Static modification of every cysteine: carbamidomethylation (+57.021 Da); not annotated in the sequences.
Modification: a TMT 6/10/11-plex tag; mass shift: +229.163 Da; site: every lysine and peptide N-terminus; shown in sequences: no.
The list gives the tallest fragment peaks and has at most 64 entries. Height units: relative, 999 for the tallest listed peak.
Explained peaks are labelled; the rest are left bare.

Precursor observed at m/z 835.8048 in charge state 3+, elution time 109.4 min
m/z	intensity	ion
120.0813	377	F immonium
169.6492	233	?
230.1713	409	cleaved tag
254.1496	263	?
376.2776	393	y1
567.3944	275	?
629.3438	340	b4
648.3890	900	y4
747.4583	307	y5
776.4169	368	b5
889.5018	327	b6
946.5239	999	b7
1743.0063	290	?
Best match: LGNDFLGLTLQSAQAVSNAK (90%)
Share of listed intensity explained: 81%
Bond coverage: 7 of 19
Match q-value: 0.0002
From protein: Glyoxalase domain-containing protein 4 (glod4, Q66I87)
Position in protein: 82-101
Protein's organism: Danio rerio
Observed mass: 2504.393 Da

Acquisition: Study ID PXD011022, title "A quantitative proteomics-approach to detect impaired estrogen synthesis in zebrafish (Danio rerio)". Organism: Danio rerio. The sample: material: testis; time: 21 days exposure. Proteins were digested with trypsin. Measurements were performed with Q Exactive as the instrument.